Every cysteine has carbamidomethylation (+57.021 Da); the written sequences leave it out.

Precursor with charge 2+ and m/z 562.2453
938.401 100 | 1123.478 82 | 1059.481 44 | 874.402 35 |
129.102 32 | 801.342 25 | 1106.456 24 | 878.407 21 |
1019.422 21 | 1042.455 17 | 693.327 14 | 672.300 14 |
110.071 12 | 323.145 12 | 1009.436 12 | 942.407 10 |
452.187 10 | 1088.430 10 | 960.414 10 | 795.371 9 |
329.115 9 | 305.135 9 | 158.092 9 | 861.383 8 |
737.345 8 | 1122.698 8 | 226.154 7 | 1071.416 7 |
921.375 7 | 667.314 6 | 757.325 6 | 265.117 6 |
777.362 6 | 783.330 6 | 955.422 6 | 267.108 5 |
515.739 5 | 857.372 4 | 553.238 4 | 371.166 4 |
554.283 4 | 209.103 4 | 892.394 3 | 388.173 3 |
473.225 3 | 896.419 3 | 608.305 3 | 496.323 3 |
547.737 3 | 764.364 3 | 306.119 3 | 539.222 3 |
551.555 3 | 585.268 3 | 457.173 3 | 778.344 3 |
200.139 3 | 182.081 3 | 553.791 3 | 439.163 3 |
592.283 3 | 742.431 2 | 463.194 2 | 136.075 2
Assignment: NAHESKQM(ox)Y - 99%
Calculated monoisotopic mass: 1122.4764 Da
Bond coverage: 8 of 8
Source protein: Synaptogyrin-2 (SYNGR2, O43760)
Protein positions: 50-58
Order not shown by the fragments: none
Matched peaks:
- 938.401: y7
- 1123.478: precursor
- 874.402: y7-CH4SO
- 801.342: y6
- 878.407: b8-CH4SO
- 672.300: y5
- 110.071: immonium H
- 323.145: b3
- 1009.436: y8
- 942.407: b8
- 452.187: b4
- 795.371: b7
- 329.115: y2
- 305.135: b3-H2O
- 158.092: a2
- 737.345: y6-CH4SO
- 921.375: y7-NH3
- 667.314: b6
- 265.117: y2-CH4SO
- 777.362: b7-H2O
- 783.330: y6-H2O
- 553.238: precursor-H2O^2+
- 608.305: y5-CH4SO
- 306.119: b3-NH3
- 539.222: b5
- 585.268: y4
- 457.173: y3
- 778.344: b7-NH3
- 182.081: y1
- 439.163: y3-H2O
- 463.194: b8-NH3^2+
- 136.075: immonium Y

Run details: Sample details: organism: Homo sapiens infected with Mycobacterium bovis BCG; strain: THP-1; material: macrophage-like cells (PMA-differentiated); treatment: infection with BCG-GFP; extract: HLA class I-bound peptides (W6/32 immunoprecipitation); fraction: pooled even HPLC fractions. Digestion enzyme: none used. Data were collected on Orbitrap Fusion Lumos.